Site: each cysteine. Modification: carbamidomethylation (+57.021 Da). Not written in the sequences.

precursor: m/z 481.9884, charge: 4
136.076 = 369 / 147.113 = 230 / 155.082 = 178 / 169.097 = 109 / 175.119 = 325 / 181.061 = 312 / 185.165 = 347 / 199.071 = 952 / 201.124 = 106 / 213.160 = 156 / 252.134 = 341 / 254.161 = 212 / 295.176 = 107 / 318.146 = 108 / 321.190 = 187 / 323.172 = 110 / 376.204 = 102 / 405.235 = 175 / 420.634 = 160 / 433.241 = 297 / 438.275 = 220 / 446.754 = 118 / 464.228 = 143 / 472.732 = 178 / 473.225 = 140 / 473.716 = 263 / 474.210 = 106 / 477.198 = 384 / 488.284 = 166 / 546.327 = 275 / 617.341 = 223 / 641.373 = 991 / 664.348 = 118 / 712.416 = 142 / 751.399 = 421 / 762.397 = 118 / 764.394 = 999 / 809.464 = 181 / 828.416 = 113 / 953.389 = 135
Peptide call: RPHGDTCEINQALGSAAK (prob. 90%)
Matched intensity: 16%
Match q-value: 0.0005
From protein: Diacylglycerol kinase alpha (Dgka, O88673)
Precursor neutral mass: 1923.924 Da
Annotation: y(1) (147.113) | y(5) (433.241) | y(6) (546.327) | b(2) (254.161) | b(8) (953.389) | b(8)++ (477.198) | y(2)-NH3 (201.124)

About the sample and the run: The sample comes from Mus musculus. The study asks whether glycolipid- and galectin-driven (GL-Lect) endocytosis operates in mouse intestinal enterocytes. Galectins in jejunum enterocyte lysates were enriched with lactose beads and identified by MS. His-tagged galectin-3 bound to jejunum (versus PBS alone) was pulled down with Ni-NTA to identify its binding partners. Sample details: strain: C57BL/6; material: jejunum enterocytes. Proteolysis was carried out with trypsin. The fragmentation method was HCD.